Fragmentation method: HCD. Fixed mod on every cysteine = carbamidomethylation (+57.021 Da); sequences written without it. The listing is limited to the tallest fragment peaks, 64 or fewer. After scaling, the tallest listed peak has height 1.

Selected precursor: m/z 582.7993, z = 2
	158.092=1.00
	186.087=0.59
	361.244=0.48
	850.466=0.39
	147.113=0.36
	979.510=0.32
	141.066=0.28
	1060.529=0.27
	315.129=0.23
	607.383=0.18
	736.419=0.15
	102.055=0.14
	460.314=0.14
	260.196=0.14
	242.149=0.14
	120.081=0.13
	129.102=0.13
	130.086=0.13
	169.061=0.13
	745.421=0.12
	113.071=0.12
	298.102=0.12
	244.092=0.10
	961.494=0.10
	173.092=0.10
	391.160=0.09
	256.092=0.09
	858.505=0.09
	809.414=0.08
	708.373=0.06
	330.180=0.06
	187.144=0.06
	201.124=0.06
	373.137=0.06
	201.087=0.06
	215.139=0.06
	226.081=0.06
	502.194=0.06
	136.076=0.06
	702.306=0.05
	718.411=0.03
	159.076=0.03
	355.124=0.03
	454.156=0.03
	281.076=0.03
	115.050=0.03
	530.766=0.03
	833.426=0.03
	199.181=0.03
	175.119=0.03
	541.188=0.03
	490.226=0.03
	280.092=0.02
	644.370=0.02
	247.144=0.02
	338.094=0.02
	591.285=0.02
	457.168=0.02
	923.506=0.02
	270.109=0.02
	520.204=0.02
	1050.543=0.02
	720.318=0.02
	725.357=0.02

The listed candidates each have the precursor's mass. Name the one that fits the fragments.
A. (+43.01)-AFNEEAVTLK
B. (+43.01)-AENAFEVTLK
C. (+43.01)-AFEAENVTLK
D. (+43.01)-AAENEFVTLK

It is D, (+43.01)-AAENEFVTLK.

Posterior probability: 0.99
Fragment annotation:
| m/z | ion |
|---|---|
| 147.113 | y1 +K |
| 260.196 | y2 +L |
| 361.244 | y3 +T |
| 460.314 | y4 +V |
| 607.383 | y5 +F |
| 736.419 | y6 +E |
| 850.466 | y7 +N |
| 979.510 | y8 +E |
| 1050.543 | y9 +A |
| 115.050 | b1 +(+43.01)-A |
| 186.087 | b2 +A |
| 315.129 | b3 +E |
| 129.102 | y1-H2O |
| 130.086 | y1-NH3 |
| 718.411 | y6-H2O |
| 961.494 | y8-H2O |
| 541.188 | b5-NH3 |
| 158.092 | a2 |
| 173.092 | internal-AE-CO |
| 187.144 | internal-TL-CO |
| 201.087 | internal-AE |
| 201.124 | internal-VT |
| 215.139 | internal-TL |
| 226.081 | internal-EN-H2O |
| 244.092 | internal-EN |
| 247.144 | internal-FV |
| 355.124 | internal-ENE-H2O |
| 373.137 | internal-ENE |
| 391.160 | internal-NEF |
| 490.226 | internal-NEFV |
| 520.204 | internal-ENEF |
| 102.055 | E immonium |
| 120.081 | F immonium |